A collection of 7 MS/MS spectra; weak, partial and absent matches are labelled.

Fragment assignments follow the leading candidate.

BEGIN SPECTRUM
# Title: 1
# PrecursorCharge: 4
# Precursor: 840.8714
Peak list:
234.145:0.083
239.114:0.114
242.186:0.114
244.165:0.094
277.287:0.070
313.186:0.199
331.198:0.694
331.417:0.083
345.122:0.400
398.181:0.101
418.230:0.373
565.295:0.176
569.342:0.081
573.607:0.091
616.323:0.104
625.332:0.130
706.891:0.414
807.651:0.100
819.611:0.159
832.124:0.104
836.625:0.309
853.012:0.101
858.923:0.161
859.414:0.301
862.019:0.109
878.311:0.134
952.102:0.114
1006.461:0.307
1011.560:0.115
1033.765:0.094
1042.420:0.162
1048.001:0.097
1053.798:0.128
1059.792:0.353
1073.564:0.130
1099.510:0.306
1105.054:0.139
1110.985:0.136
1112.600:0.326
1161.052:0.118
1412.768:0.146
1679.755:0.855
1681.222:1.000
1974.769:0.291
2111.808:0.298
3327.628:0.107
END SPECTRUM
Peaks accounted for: [(234.145, "y2"), (313.186, "y3-H2O"), (331.198, "y3"), (345.122, "b3"), (418.230, "y4"), (565.295, "y5"), (616.323, "y11-H2O++"), (625.332, "y11++"), (807.651, "b20+++"), (836.625, "precursor-NH3++++"), (862.019, "b21+++"), (1011.560, "y9"), (1042.420, "b8"), (1112.600, "y10"), (1974.769, "b16"), (2111.808, "b17")]
Rank 1: SPC(cam)YGYQWVSEEHEEAHHTAYLVFSPSK + a sodium ion in place of a proton (+21.982 Da) (site open) (0.40); alternatively other (0.60)

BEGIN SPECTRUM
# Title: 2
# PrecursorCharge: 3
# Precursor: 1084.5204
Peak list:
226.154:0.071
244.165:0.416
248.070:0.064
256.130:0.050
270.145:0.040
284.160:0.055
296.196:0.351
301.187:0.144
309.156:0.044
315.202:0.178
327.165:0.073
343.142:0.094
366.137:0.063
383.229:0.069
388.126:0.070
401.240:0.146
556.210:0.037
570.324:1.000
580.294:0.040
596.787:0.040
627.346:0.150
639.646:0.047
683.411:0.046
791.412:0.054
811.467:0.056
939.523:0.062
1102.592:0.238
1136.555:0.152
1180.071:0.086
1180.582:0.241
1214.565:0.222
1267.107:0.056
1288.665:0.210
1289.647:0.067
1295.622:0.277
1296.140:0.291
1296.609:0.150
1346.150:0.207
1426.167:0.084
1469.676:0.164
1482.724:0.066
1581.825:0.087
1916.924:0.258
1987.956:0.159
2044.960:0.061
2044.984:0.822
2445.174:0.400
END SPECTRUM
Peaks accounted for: [(226.154, "y2-H2O"), (244.165, "y2"), (248.070, "SC(cam) internal"), (256.130, "PGT internal"), (270.145, "TAP internal"), (296.196, "b3-H2O"), (315.202, "y3"), (327.165, "PGTA internal"), (383.229, "b4-H2O"), (401.240, "b4"), (570.324, "y6"), (683.411, "y7"), (791.412, "y13++"), (811.467, "y8"), (939.523, "y9"), (1102.592, "y10"), (1136.555, "y20++"), (1180.071, "y21++"), (1267.107, "y23++"), (1288.665, "y11"), (1295.622, "y24++"), (1346.150, "y25++"), (1426.167, "y26++"), (1469.676, "y27++"), (1482.724, "y12"), (1581.825, "y13"), (1916.924, "y16"), (1987.956, "y17"), (2044.984, "y18")]
Rank 1: VTISC(cam)TGSSSNIGAGYDVH(cam)WYQQLPGTAPK (0.90)
Monoisotopic mass: 3250.5353 Da

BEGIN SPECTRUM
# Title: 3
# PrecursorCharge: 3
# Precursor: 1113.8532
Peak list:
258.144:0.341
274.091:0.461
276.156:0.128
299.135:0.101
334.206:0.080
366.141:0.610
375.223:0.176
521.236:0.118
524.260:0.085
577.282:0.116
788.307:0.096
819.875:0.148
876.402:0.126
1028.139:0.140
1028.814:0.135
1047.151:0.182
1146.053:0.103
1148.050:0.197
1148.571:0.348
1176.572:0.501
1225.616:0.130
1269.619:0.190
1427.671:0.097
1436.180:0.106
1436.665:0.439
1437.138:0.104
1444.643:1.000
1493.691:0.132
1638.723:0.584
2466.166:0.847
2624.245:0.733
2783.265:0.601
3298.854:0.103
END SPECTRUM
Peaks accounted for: [(258.144, "b3"), (276.156, "y2"), (299.135, "PNS internal"), (375.223, "y3"), (577.282, "y5"), (819.875, "y13++"), (876.402, "y14++"), (1028.139, "y27+++"), (1047.151, "y28+++"), (1148.050, "y19++"), (1176.572, "y20++"), (1444.643, "y12"), (1638.723, "y13"), (2466.166, "y21"), (2624.245, "y23")]
Rank 1: SLGPNSC(cam)SANGPGLYLIH(cam)GPNLYC(cam)YSDVEK (0.40); alternatively other (0.60)

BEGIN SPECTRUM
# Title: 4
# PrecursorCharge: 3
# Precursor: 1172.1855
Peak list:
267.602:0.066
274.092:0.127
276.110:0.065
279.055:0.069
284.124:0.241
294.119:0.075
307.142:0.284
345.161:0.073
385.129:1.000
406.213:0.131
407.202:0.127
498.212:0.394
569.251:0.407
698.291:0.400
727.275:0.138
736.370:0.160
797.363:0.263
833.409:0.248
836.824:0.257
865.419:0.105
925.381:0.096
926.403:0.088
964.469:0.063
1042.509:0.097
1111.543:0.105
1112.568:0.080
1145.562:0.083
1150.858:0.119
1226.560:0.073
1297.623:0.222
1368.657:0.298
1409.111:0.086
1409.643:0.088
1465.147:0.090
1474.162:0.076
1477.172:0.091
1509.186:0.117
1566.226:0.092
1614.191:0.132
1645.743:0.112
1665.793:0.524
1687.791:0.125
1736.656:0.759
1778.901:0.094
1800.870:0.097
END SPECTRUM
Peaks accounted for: [(307.142, "y2"), (345.161, "C(cam)IA internal"), (385.129, "b3"), (406.213, "y3"), (498.212, "b4"), (569.251, "b5"), (698.291, "b6"), (736.370, "y6"), (797.363, "b7"), (833.409, "y15++"), (865.419, "y7"), (925.381, "b16++"), (926.403, "b8"), (964.469, "y8"), (1042.509, "y19++"), (1111.543, "y9"), (1150.858, "precursor-CH4SO+++"), (1226.560, "y10"), (1297.623, "y11"), (1368.657, "y12"), (1409.111, "y25++"), (1465.147, "y26-NH3++"), (1477.172, "y27-CH4SO++"), (1509.186, "y27++"), (1645.743, "y29++"), (1665.793, "y15"), (1736.656, "b15"), (1778.901, "y16")]
Rank 1: SHC(cam)IAEVENDEM(ox)PADLPSLAADFVESKDVC(cam)K with a sodium ion in place of a proton (+21.982 Da); the site is not settled (0.85); alternatively other (0.15)

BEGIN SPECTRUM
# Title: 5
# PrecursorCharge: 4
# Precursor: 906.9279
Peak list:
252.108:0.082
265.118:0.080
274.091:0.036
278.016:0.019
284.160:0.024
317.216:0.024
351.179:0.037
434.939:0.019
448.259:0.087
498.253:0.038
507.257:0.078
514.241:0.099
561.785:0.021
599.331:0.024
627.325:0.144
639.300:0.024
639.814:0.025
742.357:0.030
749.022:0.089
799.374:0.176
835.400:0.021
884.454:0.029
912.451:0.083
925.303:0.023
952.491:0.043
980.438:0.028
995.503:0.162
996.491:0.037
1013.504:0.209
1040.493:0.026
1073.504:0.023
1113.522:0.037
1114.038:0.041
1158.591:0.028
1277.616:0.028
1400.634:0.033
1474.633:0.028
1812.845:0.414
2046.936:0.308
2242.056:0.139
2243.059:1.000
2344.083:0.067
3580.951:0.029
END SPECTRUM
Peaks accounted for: none
Rank 1: no confident match

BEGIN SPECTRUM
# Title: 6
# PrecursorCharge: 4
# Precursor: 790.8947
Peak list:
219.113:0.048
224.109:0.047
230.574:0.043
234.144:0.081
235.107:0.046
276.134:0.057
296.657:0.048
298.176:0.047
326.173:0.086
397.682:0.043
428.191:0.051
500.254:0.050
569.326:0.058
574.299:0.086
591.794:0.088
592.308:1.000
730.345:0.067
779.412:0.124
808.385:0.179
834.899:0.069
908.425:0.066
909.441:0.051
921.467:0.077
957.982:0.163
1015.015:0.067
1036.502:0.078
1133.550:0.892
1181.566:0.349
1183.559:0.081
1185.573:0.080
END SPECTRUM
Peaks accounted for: [(276.134, "FQ internal"), (296.657, "y5++"), (326.173, "IPD internal"), (574.299, "y5-H2O"), (592.308, "y5"), (779.412, "b6"), (808.385, "y7"), (834.899, "b14++"), (908.425, "b15++"), (921.467, "y8"), (957.982, "b16++"), (1036.502, "y9"), (1133.550, "y10")]
Rank 1: KKEVYMPSSIFQDDFVIPDISEPGTW(kyn)K (0.35); alternatively other (0.65)

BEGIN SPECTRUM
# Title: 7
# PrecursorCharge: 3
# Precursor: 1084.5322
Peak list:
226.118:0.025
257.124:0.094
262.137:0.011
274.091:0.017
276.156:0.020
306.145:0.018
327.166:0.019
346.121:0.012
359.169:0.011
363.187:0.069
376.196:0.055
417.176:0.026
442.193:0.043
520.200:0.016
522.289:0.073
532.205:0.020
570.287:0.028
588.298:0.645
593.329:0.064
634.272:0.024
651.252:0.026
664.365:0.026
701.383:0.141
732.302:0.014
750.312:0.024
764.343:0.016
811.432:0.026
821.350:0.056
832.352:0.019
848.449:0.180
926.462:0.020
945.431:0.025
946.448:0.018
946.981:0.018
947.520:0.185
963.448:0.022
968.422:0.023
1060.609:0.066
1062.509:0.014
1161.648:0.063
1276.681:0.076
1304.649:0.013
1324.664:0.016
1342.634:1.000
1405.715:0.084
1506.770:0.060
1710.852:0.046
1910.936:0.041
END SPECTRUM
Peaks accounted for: [(588.298, "y4"), (701.383, "y5"), (1062.509, "b9")]
Rank 1: FWLEQGVDSSVFEALPKASEQ(deam)AELPRC(cam)R as its M+1 isotope (0.25); alternatively FWLEQ(deam)GVDSSVFEALPKASEQAELPRC(cam)R as its M+1 isotope (0.20); alternatively other (0.55)

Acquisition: The material is from Homo sapiens. Protease for the digest: trypsin. The mass spectrometer was Q Exactive. Processing: isotope clusters collapsed and converted to charge 1; other peaks left as measured.